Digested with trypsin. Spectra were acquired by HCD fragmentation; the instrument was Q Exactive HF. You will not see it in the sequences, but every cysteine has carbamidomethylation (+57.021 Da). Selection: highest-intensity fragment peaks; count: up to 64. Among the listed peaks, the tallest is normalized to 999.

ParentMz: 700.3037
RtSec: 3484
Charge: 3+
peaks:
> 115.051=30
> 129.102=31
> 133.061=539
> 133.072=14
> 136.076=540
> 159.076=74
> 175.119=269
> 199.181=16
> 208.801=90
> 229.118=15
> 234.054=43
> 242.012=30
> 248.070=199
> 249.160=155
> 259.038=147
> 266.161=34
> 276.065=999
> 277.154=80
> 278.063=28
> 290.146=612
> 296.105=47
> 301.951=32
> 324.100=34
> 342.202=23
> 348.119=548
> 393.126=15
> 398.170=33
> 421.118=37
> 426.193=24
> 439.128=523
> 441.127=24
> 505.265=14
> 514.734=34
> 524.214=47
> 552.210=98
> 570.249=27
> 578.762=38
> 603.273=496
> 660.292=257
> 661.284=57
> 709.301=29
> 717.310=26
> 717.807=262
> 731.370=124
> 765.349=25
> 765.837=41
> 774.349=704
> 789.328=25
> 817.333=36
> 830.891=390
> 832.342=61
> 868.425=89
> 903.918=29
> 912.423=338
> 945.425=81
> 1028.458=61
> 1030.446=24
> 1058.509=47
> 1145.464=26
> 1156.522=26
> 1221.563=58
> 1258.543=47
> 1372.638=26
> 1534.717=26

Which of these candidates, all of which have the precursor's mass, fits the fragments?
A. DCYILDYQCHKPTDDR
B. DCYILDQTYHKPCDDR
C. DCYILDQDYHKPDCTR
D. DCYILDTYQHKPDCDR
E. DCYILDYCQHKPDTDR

The answer is A, DCYILDYQCHKPTDDR. The matched b and y ions number 17 for A, 11 for B, 10 for C, 11 for D and 15 for E.

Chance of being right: 0.99
Ion assignments: b2 at 276.065; y12(2+) at 774.349; y2 at 290.146; imm Y at 136.076; b3 at 439.128; y5 at 603.273; y13(2+) at 830.891; y14(2+) at 912.423; y1 at 175.119; y11(2+) at 717.807; y10(2+) at 660.292; a2 at 248.070; internal YI-28 at 249.160; y6 at 731.370; b4 at 552.210; y7 at 868.425; internal YI at 277.154; y8 at 1028.458; a4 at 524.214; internal CY-28 at 296.105; y12-17(2+) at 765.837; y9(2+) at 578.762; b3-18 at 421.118; y8(2+) at 514.734; internal CY at 324.100; internal HK at 266.161; y9-17(2+) at 570.249; y9 at 1156.522; y12-18(2+) at 765.349; internal CHK at 426.193; internal ILD at 342.202; internal LD at 229.118; internal YILD at 505.265